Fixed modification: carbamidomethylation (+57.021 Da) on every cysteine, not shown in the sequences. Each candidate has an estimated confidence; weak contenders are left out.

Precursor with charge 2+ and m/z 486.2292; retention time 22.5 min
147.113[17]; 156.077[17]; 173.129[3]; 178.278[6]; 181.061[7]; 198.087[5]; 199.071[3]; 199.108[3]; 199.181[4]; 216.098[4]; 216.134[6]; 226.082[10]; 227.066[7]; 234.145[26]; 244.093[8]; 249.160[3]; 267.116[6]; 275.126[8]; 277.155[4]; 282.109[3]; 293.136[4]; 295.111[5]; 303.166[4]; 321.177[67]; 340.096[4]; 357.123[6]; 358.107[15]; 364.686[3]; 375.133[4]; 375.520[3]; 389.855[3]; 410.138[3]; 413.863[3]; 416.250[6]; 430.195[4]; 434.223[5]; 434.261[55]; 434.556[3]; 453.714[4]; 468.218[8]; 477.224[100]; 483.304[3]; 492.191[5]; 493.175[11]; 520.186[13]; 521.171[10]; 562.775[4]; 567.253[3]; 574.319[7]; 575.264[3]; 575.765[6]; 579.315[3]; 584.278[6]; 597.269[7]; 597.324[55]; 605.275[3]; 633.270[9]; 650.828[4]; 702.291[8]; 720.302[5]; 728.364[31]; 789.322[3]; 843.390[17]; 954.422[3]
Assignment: QDMYLSSK
Match confidence: almost certain, 99%
Close rivals: -
PTMs: none
Theoretical neutral mass: 970.4430 Da
Precursor mass error: +0.9 ppm
Bonds covered: 7 of 7
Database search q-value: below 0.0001
Order taken from the database: none
Peak annotations:
m/z 147.113: y1
m/z 234.145: y2
m/z 321.177: y3
m/z 434.261: y4
m/z 597.324: y5
m/z 728.364: y6
m/z 364.686: y6²⁺
m/z 843.390: y7
m/z 244.093: b2
m/z 375.133: b3
m/z 216.134: y2-H2O
m/z 303.166: y3-H2O
m/z 416.250: y4-H2O
m/z 579.315: y5-H2O
m/z 226.082: b2-H2O
m/z 227.066: b2-NH3
m/z 357.123: b3-H2O
m/z 358.107: b3-NH3
m/z 520.186: b4-H2O
m/z 521.171: b4-NH3
m/z 633.270: b5-H2O
m/z 720.302: b6-H2O
m/z 216.098: a2
m/z 477.224: p-H2O²⁺
m/z 249.160: internal-YL-CO
m/z 267.116: internal-MY-CO
m/z 277.155: internal-YL
m/z 295.111: internal-MY
m/z 410.138: internal-DMY

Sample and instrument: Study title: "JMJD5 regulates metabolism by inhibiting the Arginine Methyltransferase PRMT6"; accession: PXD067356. Species listed for the study: Homo sapiens and Mus musculus. Recorded for this sample: genotype: JMJD5 catalytically dead mutant. For digestion, trypsin was used. Spectra from Orbitrap Fusion Lumos, fragmentation method HCD.